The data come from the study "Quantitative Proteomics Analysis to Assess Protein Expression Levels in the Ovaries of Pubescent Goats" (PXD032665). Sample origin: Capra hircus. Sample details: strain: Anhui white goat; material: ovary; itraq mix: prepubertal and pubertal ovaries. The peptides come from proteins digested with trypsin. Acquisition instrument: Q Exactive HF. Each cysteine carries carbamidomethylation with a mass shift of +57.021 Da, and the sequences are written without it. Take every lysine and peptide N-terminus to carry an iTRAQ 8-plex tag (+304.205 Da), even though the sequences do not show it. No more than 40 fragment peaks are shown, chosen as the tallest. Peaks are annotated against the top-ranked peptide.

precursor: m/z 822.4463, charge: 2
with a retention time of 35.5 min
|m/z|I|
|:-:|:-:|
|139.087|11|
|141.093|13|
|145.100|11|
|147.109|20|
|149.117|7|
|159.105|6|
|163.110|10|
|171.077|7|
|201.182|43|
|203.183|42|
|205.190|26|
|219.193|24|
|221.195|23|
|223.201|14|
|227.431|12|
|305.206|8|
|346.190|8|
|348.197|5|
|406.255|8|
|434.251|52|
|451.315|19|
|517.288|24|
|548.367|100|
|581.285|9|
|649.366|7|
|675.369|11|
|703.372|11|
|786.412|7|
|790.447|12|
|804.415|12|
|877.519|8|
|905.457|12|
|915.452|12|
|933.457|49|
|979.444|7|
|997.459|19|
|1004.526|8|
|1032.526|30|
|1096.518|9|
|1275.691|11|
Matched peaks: y2 548.367, b1 434.251, b5-64 933.457, b6-64 1032.526, b2-64 517.288, b5 997.459, y1 451.315, b4-64 804.415, prec-64^2 790.447, b6 1096.518, b2 581.285, a1 406.255, y5 877.519, b5-18 979.444
Best candidate: EM[Oxidation]WTEVPK
Confidence: secure, 99%
Modified residues: oxidation on M2
Chemical formula: C60[13C]14H118N16[15N]2O21S
Error: -4.2 ppm
Intensity explained: 49%
Cleavages seen: 6 of 7
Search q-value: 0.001
Protein: Small nuclear ribonucleoprotein Sm D2 (SNRPD2, A0A8C2S1J6)
Residues: 178-185
Precursor neutral mass: 1642.878 Da
Order not shown by the fragments: T4-E5